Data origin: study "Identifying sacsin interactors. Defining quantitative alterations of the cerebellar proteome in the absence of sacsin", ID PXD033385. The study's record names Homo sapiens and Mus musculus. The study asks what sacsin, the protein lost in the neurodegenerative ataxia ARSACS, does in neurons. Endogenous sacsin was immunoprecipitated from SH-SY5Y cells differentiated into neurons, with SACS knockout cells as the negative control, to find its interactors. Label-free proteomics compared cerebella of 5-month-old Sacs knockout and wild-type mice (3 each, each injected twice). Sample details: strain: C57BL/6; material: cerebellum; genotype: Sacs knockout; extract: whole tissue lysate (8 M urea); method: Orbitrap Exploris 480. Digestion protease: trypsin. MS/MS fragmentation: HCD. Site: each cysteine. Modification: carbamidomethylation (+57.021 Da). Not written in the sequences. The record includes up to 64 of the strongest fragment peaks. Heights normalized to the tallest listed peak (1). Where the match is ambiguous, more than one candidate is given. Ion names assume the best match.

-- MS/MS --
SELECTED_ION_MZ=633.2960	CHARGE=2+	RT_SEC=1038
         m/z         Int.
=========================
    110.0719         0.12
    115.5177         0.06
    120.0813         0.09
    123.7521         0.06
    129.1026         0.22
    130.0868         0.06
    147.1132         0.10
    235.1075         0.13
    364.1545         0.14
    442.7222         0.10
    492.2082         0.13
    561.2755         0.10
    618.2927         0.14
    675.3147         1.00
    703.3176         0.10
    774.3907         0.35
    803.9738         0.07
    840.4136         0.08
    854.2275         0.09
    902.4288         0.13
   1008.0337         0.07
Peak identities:
120.0813 imm F
235.1075 b2
364.1545 b3
442.7222 y11-H2O++
492.2082 b4
561.2755 y7
618.2927 y8
675.3147 y9
774.3907 y10
902.4288 y11
Proposed sequence: FSEQVGGGSGGAGR
ID confidence: 90%
Calculated mass: 1264.5796 Da
Share of listed intensity explained: 69%
Bond coverage: 6 of 13
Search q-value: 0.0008
Neutral mass: 1264.577 Da
Order not shown by the fragments: F1-S2, G8-R14